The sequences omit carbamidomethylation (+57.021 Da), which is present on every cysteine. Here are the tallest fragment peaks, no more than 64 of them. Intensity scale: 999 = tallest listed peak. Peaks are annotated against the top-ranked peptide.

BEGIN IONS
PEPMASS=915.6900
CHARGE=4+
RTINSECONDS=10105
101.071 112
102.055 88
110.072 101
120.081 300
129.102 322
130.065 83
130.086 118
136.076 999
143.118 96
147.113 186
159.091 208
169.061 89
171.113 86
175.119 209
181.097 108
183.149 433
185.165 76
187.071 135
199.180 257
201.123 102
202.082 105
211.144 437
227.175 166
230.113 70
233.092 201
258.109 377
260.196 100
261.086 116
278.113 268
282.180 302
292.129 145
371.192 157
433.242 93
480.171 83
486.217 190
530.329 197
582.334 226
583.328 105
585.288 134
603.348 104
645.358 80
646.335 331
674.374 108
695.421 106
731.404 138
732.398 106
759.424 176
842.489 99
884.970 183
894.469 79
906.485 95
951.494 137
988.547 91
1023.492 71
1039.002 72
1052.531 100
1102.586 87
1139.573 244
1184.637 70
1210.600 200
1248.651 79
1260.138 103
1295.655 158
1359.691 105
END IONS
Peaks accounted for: 175.119 -> y_1 +R | 530.329 -> y_4 +LLE | 645.358 -> y_5 +D | 988.547 -> y_8 +SQK | 1102.586 -> y_9 +N | 1039.002 -> y_17++ | 1210.600 -> y_20++ +TEL | 1260.138 -> y_21++ +V | 1295.655 -> y_22++ +A | 1359.691 -> y_23++ +Q | 278.113 -> b_2 +YN | 480.171 -> b_4 +SD | 261.086 -> b_2-NH3 | 101.071 -> imm Q | 102.055 -> imm E | 136.076 -> imm Y | 159.091 -> imm W
Match: YNSDLGEYQAVTELGRPDAEYWNSQKDLLER
Estimated confidence: 0.90
Modifications: none
Molecular formula: C160H239N43O56
Monoisotopic mass: 3658.7176 Da
Precursor mass error: +3.6 ppm
Intensity explained: 30%
Measured neutral mass: 3658.731 Da

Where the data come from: The origin of the sample is Homo sapiens. Conditions of this sample: material: peripheral blood mononuclear cells; treatment: inflammatory stimulation; extract: cytoplasmic protein fraction; method: Q Exactive, shotgun LC-MS/MS. The protease used was trypsin. Fragmentation type: HCD.